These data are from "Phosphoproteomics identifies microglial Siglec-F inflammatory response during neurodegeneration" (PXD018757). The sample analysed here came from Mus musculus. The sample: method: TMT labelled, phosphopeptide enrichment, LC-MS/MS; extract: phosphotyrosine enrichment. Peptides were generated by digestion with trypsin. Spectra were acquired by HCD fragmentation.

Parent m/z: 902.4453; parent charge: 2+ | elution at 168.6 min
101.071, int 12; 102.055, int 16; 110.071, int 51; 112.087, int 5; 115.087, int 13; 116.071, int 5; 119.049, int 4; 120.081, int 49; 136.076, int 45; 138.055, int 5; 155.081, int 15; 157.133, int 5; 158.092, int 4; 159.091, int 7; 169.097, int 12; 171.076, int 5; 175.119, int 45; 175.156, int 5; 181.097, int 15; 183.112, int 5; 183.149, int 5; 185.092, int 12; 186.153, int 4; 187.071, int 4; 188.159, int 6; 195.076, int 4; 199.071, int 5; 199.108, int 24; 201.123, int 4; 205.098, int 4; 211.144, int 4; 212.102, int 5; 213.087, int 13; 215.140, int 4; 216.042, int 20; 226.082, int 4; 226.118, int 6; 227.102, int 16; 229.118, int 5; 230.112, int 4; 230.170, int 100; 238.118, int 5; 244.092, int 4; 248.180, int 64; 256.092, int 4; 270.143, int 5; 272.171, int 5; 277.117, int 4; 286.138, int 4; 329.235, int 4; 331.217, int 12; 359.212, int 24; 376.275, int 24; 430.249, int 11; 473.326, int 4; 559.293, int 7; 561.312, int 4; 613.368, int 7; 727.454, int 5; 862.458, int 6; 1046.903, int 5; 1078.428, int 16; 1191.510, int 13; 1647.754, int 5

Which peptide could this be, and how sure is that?
[TMT6plex]-EAEY[Phospho]FELPELVR, probability 99%

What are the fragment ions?
mz,ion
102.055,imm(E)
112.087,imm(R-NH3)
120.081,imm(F)
136.076,imm(Y)
158.092,y1-NH3
175.119,y1
216.042,imm(Y(ph))
230.170,intact tag
331.217,a1
359.212,b1
430.249,b2
559.293,b3
613.368,y5
1078.428,b6
1191.510,b7